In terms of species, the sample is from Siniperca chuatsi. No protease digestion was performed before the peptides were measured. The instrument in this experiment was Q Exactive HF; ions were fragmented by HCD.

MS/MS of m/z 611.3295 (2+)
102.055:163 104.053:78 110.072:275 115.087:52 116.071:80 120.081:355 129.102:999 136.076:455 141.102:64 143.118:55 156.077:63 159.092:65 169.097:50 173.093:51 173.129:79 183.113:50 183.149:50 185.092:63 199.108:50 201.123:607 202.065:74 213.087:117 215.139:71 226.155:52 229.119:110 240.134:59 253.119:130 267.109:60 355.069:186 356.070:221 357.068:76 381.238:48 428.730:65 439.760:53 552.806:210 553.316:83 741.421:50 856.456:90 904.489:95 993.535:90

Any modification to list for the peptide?
No modifications to list.

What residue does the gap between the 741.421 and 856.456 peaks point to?
The spacing comes out at 115.035. That corresponds to aspartate (D), residue mass 115.027.

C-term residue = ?
That is alanine (A).

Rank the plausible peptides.
DIDIRKDLYA
Certainty: 99%

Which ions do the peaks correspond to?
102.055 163 unassigned
104.053 78 unassigned
110.072 275 unassigned
115.087 52 unassigned
116.071 80 unassigned
120.081 355 unassigned
129.102 999 unassigned
136.076 455 imm(Y)
141.102 64 unassigned
143.118 55 unassigned
156.077 63 unassigned
159.092 65 unassigned
169.097 50 unassigned
173.093 51 unassigned
173.129 79 unassigned
183.113 50 unassigned
183.149 50 unassigned
185.092 63 unassigned
199.108 50 unassigned
201.123 607 a(2)
202.065 74 unassigned
213.087 117 unassigned
215.139 71 unassigned
226.155 52 unassigned
229.119 110 b(2)
240.134 59 unassigned
253.119 130 y(2)
267.109 60 unassigned
355.069 186 unassigned
356.070 221 unassigned
357.068 76 unassigned
381.238 48 unassigned
428.730 65 b(7)++
439.760 53 y(7)++
552.806 210 unassigned
553.316 83 unassigned
741.421 50 b(6)
856.456 90 b(7)
904.489 95 unassigned
993.535 90 y(8)

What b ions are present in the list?
b2, b6 and b7.